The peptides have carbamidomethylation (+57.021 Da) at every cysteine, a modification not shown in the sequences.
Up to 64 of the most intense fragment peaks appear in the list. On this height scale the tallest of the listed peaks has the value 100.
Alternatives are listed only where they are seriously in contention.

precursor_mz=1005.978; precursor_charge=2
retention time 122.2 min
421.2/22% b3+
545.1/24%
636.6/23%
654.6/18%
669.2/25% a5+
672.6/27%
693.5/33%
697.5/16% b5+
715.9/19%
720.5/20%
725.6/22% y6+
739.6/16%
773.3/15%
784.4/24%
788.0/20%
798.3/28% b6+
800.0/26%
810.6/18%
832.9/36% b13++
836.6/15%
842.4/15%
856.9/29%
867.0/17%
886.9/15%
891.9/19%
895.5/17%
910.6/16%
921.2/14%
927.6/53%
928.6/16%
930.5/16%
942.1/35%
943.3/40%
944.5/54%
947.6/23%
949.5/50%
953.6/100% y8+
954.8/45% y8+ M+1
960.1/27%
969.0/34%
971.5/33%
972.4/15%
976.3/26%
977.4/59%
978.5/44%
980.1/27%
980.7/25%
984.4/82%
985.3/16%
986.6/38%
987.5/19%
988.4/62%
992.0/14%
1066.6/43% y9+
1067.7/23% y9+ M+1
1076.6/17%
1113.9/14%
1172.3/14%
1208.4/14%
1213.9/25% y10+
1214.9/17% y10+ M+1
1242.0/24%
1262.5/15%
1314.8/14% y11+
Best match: [+43.0058]-MMDFETFLPMLQHISK (confidence 0.45)
Observed mass: 2009.941 Da

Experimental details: Sample: Mus musculus. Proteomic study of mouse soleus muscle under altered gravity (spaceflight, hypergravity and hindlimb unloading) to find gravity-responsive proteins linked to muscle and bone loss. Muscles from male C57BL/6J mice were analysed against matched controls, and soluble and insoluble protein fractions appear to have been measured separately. The proteins underwent trypsin digestion. Spectra were acquired by CID fragmentation; the instrument was LTQ Orbitrap Elite. Expect fragment mass errors of up to 0.5 m/z.